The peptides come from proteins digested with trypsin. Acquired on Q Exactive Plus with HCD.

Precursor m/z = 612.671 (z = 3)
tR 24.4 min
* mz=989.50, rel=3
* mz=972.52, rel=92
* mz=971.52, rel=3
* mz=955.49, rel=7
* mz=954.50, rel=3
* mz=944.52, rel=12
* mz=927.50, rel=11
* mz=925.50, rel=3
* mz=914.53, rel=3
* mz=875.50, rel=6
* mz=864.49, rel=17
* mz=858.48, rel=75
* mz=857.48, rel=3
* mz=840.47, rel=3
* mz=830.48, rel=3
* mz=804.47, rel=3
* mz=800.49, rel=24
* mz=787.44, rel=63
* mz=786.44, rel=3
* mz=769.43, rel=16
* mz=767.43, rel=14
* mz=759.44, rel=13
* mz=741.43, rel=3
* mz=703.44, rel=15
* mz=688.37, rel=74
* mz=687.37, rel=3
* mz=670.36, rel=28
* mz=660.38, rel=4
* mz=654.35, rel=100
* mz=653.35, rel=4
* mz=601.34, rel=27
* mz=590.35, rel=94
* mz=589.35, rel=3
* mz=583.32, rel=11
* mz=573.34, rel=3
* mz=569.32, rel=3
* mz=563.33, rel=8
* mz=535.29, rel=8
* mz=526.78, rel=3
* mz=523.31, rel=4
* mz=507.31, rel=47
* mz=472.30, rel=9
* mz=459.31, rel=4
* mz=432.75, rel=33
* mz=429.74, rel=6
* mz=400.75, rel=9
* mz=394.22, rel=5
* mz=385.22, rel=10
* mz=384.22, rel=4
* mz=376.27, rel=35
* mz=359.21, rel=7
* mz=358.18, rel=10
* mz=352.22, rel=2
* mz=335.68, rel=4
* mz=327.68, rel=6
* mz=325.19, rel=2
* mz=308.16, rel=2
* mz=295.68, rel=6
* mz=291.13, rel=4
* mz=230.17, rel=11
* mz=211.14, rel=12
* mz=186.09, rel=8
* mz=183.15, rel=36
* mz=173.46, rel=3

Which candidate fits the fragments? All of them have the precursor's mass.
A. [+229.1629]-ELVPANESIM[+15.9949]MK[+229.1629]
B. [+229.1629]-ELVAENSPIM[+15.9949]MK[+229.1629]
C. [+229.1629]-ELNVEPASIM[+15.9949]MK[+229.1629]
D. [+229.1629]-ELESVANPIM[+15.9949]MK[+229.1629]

D ([+229.1629]-ELESVANPIM[+15.9949]MK[+229.1629]).

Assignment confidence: strong
Other candidates: [+229.1629]-ELESVANPIMM[+15.9949]K[+229.1629] | very weak
Peak identities (best match): 376.27: y1 | 507.31: y2 | 654.35: y3 | 327.68: y3^2 | 767.43: y4 | 384.22: y4^2 | 864.49: y5 | 432.75: y5^2 | 359.21: b1 | 472.30: b2 | 601.34: b3 | 688.37: b4 | 787.44: b5 | 858.48: b6 | 972.52: b7 | 590.35: y3-CH4SO | 295.68: y3-CH4SO^2 | 703.44: y4-CH4SO | 352.22: y4-CH4SO^2 | 800.49: y5-CH4SO | 400.75: y5-CH4SO^2 | 914.53: y6-CH4SO | 670.36: b4-H2O | 769.43: b5-H2O | 840.47: b6-H2O | 954.50: b7-H2O | 955.49: b7-NH3 | 573.34: a3 | 660.38: a4 | 759.44: a5 | 830.48: a6 | 944.52: a7 | 183.15: internal-PI-CO | 186.09: internal-AN | 211.14: internal-PI | 325.19: internal-NPI | 358.18: internal-PIM[+15.9949] | 230.17: whole tag